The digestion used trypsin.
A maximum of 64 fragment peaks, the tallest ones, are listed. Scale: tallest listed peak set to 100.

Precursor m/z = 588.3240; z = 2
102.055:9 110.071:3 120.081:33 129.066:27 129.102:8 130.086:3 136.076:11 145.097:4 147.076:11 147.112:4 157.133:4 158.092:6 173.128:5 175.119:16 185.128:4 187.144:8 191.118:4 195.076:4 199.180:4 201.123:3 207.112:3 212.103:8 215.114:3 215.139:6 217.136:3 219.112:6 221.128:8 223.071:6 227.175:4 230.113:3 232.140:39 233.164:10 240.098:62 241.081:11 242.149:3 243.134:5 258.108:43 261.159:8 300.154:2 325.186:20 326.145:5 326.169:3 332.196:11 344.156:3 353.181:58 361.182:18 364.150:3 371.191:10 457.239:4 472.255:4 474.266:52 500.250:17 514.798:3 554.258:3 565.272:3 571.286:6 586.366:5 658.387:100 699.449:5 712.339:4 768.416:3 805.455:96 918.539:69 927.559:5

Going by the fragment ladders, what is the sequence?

A precursor at m/z 588.3240 with charge 2+ means a neutral mass of 1174.633 Da.

From a start of water plus a proton (19.018), the y ions read from the C-terminal end:
y1 175.119: +156.101 = R
y2 232.140: +57.021 = G
y3 361.182: +129.042 = E
y4 474.266: +113.084 = L/I
y6 658.387: +184.121 = a gap (could be A + L/I, in either order)
y7 805.455: +147.068 = F
y8 918.539: +113.084 = L/I
End of the y ladder to MH+: 257.10 = a gap (could be A + W, or C(+57.02) + P, or E + Q, in either order)

b ions, from the N-terminus, starting at a proton (1.007):
b2 258.108: +257.101 = a gap (could be A + W, or C(+57.02) + P, or E + Q, in either order)
b3 371.191: +113.083 = L/I

The steps fix [257.101 Da]LF[184.121 Da]LEGR, where a mass stands for residues that they leave open. L stands for leucine or isoleucine, which have the same mass.

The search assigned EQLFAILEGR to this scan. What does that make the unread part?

257.101: EQ, 257.101 by calculation
184.121: AI, 184.121 by calculation
Its calculated mass is 1174.635 Da, and the precursor gives 1174.633.

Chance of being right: 0.99
Marked peaks:
y6: 658.387
y7: 805.455
y8: 918.539
b2-H2O: 240.098
b3-H2O: 353.181
y4: 474.266
b2: 258.108
y2: 232.140
immonium F: 120.081
y3: 361.182
b4-H2O: 500.250
y1: 175.119
internal LFA: 332.196
b2-NH3: 241.081
internal LF-CO: 233.164
b3: 371.191
a1: 102.055
internal LF: 261.159
internal LE-CO: 215.139
y1-NH3: 158.092
internal FA: 219.112
b5-H2O: 571.286
internal LE: 243.134
y4-NH3: 457.239
internal IL: 227.175
internal AI: 185.128
internal AI-CO: 157.133
internal FA-CO: 191.118
internal IL-CO: 199.180
a2: 230.113
y3-NH3: 344.156
internal QL: 242.149
y2-NH3: 215.114
y9-H2O++: 514.798
internal LEG: 300.154